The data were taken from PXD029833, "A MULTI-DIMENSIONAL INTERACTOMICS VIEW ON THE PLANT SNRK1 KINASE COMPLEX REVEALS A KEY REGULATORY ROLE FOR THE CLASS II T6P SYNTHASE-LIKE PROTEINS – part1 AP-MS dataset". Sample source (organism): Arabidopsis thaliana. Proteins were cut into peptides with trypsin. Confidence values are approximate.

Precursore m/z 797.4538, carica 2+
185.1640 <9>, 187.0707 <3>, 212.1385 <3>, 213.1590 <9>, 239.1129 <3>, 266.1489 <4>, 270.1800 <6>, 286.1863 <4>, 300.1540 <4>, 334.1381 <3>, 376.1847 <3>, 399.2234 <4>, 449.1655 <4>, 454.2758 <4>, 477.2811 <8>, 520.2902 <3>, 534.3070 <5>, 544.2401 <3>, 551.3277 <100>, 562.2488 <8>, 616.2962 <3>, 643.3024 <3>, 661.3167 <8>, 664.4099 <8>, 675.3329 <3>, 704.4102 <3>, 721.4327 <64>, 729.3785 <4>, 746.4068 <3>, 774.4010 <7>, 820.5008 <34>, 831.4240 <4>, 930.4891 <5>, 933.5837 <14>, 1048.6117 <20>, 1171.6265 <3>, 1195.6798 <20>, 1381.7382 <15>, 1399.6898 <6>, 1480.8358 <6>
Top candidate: VLGEFDLVGIPPAPR(+14.02) (good)
Elemental formula: C75H120N18O20; Theoretical neutral mass: 1592.8926 Da; Mass error: +0.3 ppm; Bond coverage: 11 of 14
Peak identities: 185.1640 (a2), 187.0707 (internal GE), 213.1590 (b2), 266.1489 (internal PPA), 270.1800 (b3), 286.1863 (y2), 300.1540 (internal LGE), 334.1381 (internal GEF), 376.1847 (internal FDL), 399.2234 (b4), 449.1655 (internal GEFD), 454.2758 (y4), 534.3070 (y5-NH3), 551.3277 (y5), 643.3024 (b6-H2O), 661.3167 (b6), 664.4099 (y6), 704.4102 (y7-NH3), 721.4327 (y7), 746.4068 (a7), 774.4010 (b7), 820.5008 (y8), 930.4891 (b9), 933.5837 (y9), 1048.6117 (y10), 1195.6798 (y11), 1381.7382 (y13)